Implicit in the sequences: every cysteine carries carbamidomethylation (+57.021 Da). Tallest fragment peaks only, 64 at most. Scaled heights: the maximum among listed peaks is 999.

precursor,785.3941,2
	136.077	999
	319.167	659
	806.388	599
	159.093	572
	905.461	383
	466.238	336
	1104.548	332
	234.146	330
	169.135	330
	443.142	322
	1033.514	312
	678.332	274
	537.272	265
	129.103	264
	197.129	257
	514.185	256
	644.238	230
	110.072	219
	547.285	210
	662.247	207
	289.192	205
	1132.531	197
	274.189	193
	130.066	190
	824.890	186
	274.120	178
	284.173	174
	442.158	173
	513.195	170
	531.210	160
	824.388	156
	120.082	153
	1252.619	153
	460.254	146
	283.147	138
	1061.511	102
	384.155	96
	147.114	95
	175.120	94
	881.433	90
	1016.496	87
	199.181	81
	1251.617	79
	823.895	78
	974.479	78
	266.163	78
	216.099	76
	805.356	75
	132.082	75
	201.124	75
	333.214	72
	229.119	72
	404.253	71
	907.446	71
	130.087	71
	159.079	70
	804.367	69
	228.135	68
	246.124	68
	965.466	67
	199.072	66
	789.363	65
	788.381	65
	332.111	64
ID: [Acetyl]-LYFAQVQMSGEVR 99%
PTMs: acetylation on the N-terminus
Precursor error: +5.1 ppm
Share of listed intensity explained: 45%
Bonds covered: 10 of 12
Residues whose order the peaks leave open: L1-Y2, G10-E11
Labelled peaks: 136.077 = imm(Y), 319.167 = b2+, 806.388 = y7+, 905.461 = y8+, 466.238 = b3+, 1104.548 = y10+, 1033.514 = y9+, 678.332 = y6+, 537.272 = b4+, 547.285 = y5+, 274.189 = y2+, 120.082 = imm(F), 460.254 = y4+, 175.120 = y1+, 1016.496 = y9-NH3+, 1251.617 = y11+, 201.124 = int. EV-CO, 229.119 = int. EV, 228.135 = int. QV, 789.363 = y7-NH3+, 788.381 = y7-H2O+

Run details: Organism of origin: Homo sapiens. The digestion used trypsin. Ion dissociation was performed by HCD.